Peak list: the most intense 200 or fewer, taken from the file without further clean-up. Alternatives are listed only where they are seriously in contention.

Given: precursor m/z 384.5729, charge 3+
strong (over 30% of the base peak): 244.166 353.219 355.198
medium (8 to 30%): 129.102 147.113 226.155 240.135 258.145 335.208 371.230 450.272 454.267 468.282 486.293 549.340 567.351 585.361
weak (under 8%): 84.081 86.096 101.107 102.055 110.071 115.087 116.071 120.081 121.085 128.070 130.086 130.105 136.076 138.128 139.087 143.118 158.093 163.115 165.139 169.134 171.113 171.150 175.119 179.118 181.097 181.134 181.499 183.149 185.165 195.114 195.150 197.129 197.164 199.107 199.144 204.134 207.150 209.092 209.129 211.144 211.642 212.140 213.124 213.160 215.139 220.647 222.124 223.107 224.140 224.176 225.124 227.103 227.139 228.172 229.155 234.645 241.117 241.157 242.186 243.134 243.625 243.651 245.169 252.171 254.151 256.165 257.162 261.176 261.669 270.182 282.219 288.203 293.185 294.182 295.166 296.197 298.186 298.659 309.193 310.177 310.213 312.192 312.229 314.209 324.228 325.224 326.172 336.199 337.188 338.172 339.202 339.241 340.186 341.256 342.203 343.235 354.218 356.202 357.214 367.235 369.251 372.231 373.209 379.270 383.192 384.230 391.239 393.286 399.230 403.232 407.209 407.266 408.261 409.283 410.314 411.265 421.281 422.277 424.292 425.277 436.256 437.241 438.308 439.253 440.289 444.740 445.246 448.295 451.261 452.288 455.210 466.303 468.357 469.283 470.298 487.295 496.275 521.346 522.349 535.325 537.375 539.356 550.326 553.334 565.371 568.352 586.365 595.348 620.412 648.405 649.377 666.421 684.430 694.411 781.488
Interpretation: EKIPVVLEPK
Confidence in the match: firm, 99%
Formula: C54H94N12O15; Monoisotopic mass: 1150.6962 Da; Precursor error: +0.6 ppm; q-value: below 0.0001; Taxon: Pisum sativum; Measured neutral mass: 1150.697 Da
Assigned peaks: immonium K-17 = 84.081; immonium L/I = 86.096; immonium K = 101.107; a1 = 102.055; y1-18 = 129.102; y1-17 = 130.086; y1-18 isotope = 130.105; y1 = 147.113; internal-PV-28 = 169.134; internal-VV-28 = 171.150; internal-IP-28 = 183.149; internal-VL-28 = 185.165; internal-PV = 197.129; internal-EP-28 = 199.107; internal-VV = 199.144; internal-EP-18 = 209.092; internal-IP = 211.144; internal-VL = 213.160; internal-LE-28 = 215.139; internal-LE-18 = 225.124; y2-18 = 226.155; internal-EP = 227.103; y2-17 = 227.139; b4^2 = 234.645; b2-18 = 240.135; b2-17 = 241.117; internal-KI = 242.186; internal-LE = 243.134; y4^2 = 243.651; y2 = 244.166; y2 isotope = 245.169; b2 = 258.145; y5^2 = 293.185; internal-PVV = 296.197; internal-IPV = 310.213; internal-VVL = 312.229; internal-KIP = 339.241; internal-LEP = 340.186; internal-VLE = 342.203; a3 = 343.235; b3-18 = 353.219; y3-18 = 355.198; y3-18 isotope = 356.202; b3 = 371.230; b3 isotope = 372.231; y3 = 373.209; internal-IPVV = 409.283; internal-KIPV = 438.308; internal-VLEP = 439.253; a4 = 440.289; b4-18 = 450.272; b4 = 468.282; b4 isotope = 469.283; y4 = 486.293; y4 isotope = 487.295; a5 = 539.356; b5-18 = 549.340; b5-17 = 550.326; b5 = 567.351; b5 isotope = 568.352; y5 = 585.361; y5 isotope = 586.365; b6-18 = 648.405; b6 = 666.421; y6 = 684.430; y7 = 781.488

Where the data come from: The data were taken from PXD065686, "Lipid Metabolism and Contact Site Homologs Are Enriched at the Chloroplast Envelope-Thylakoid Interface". Organism(s): Lathyrus oleraceus. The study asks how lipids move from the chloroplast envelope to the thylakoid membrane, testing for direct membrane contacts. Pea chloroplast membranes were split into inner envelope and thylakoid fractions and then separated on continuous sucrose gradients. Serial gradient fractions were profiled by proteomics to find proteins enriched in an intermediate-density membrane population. Sample details: material: chloroplast membrane fraction; extract: sucrose gradient membrane fraction, in-gel tryptic digest. Enzyme used for proteolysis: trypsin. The instrument was Orbitrap Eclipse.